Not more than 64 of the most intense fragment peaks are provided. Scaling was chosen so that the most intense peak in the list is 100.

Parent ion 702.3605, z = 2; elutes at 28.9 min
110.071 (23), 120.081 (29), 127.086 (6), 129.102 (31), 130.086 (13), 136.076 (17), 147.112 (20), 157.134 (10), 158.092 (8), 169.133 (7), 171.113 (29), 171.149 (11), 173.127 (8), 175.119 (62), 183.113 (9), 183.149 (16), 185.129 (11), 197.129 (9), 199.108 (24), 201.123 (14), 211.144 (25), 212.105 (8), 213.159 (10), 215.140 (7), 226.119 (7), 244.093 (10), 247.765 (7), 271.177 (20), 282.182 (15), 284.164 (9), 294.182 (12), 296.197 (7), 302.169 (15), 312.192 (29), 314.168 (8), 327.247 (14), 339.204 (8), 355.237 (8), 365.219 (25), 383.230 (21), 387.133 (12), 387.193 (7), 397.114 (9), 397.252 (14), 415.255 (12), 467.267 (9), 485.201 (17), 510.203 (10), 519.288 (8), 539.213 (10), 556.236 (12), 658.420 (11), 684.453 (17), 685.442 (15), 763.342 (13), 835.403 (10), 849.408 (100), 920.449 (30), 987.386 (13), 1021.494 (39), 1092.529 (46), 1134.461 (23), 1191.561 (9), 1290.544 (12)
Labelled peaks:
| m/z | ion |
|---|---|
| 147.112 | y1 |
| 294.182 | y2 |
| 365.219 | y3 |
| 849.408 | y8 |
| 920.449 | y9 |
| 1021.494 | y10 |
| 1092.529 | y11 |
| 199.108 | b2 |
| 312.192 | b3 |
| 383.230 | b4 |
| 129.102 | y1-H2O |
| 130.086 | y1-NH3 |
| 171.113 | a2 |
| 355.237 | a4 |
| 282.182 | PLA internal |
| 485.201 | PSAND internal |
| 556.236 | PSANDA internal |
| 120.081 | imm(F) |
Sequence: TPLATAPSANDAFK (confidence 99%)
Formula: C62H98N16O21 | Precursor error: -2.0 ppm | Observed mass: 1402.706 Da

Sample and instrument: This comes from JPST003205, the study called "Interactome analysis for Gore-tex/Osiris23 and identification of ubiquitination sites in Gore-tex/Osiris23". Taxon: Drosophila melanogaster. Sample conditions: strain: Schneider 2 (S2) cells; material: cultured cells; medium: Sf-900II serum-free medium. Digestion of the proteins employed trypsin.